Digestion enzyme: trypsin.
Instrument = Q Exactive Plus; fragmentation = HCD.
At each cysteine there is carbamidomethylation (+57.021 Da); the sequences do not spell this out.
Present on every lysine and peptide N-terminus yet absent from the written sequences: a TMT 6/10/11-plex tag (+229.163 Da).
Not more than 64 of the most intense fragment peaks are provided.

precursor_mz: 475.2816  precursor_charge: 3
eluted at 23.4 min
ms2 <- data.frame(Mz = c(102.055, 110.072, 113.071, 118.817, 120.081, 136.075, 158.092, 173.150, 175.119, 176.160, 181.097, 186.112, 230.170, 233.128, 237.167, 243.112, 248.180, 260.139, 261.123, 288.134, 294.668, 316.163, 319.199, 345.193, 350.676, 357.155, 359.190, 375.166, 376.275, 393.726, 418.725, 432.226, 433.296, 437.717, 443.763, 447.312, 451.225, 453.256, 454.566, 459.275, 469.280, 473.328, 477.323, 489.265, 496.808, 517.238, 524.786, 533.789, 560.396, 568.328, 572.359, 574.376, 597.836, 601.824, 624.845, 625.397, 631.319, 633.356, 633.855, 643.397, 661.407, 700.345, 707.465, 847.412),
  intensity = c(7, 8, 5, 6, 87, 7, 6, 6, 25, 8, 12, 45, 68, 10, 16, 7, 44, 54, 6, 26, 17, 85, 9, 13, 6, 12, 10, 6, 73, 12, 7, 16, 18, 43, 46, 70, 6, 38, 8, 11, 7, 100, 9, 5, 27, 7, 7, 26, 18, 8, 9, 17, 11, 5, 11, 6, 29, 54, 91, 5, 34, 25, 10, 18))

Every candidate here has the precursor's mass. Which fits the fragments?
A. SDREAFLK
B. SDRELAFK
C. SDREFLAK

Choice C (SDREFLAK). Counting the matched b and y ions gives 7 for A, 7 for B and 10 for C.

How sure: 99%
Fragment ions: {"376.275": "y1", "447.312": "y2", "560.396": "y3", "707.465": "y4", "496.808": "y6²⁺", "432.226": "b2", "294.668": "b3²⁺", "359.190": "b4²⁺", "489.265": "b6²⁺", "524.786": "b7²⁺", "700.345": "b4-NH3", "350.676": "b4-NH3²⁺", "847.412": "b5-NH3", "469.280": "p-H2O³⁺", "102.055": "imm. E", "120.081": "imm. F", "230.170": "intact tag"}